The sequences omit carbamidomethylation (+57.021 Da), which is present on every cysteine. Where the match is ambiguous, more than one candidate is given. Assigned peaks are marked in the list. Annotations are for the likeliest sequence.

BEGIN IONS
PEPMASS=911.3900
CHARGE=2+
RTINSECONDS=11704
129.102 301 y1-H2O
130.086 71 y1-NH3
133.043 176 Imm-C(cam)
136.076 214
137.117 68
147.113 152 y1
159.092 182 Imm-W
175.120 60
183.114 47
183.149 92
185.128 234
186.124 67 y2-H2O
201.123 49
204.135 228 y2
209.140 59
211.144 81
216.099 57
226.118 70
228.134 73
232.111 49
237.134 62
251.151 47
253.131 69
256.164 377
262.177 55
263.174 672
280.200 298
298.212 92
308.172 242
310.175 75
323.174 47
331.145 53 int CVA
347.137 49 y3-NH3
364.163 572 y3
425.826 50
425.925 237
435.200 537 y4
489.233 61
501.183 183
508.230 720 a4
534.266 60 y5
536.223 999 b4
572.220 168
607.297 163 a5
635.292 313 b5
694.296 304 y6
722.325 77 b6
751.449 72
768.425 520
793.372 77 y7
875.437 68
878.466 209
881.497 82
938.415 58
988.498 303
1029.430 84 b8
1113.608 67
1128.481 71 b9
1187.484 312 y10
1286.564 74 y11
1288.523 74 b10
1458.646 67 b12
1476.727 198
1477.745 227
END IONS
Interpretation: [-17.0265]-QTWHVSCFVCVACGK (90%)
Monoisotopic mass: 1820.7797 Da
Mass error: -7.8 ppm
Explained intensity: 50%
Source protein: PDZ and LIM domain protein 5 (PDLIM5, Q96HC4)
Species: Homo sapiens
Neutral mass: 1820.765 Da

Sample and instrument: Sample source (organism): Homo sapiens. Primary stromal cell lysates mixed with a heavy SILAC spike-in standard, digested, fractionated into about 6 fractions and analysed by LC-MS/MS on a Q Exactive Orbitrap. Sample conditions: material: eutopic endometrial stromal cells; method: SILAC spike-in standard, Q Exactive LC-MS/MS. Peptides were produced with trypsin as the protease. Fragmentation by HCD.